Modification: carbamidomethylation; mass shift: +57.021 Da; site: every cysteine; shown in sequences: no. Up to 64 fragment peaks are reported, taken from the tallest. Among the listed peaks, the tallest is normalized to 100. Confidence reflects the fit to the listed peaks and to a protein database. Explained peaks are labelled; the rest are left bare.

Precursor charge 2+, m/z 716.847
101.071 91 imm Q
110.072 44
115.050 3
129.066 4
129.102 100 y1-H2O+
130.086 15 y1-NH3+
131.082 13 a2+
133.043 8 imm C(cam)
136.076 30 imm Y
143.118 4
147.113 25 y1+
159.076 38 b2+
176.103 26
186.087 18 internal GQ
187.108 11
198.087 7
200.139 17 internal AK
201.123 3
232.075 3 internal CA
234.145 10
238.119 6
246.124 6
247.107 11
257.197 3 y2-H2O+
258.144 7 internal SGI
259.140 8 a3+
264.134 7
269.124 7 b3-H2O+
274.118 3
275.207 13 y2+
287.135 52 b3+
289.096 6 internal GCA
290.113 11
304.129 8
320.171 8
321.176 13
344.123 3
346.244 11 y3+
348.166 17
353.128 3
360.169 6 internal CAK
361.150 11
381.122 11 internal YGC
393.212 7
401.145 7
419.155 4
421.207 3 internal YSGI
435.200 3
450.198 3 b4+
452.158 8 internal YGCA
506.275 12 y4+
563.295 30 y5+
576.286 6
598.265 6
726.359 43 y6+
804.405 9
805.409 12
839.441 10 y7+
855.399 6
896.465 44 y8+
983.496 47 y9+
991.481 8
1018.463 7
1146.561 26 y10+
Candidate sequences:
  TGQYSGIYGCAKK (confident, 99%)
Cleavages seen: 11 of 12; Stretches of unproven order: T1-G2

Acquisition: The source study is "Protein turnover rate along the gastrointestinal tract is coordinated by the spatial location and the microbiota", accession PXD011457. The sample was sourced from Mus musculus. The sample: fraction: SAX fraction pH 11. Peptides were generated by digestion with trypsin. How were the ions fragmented? By HCD.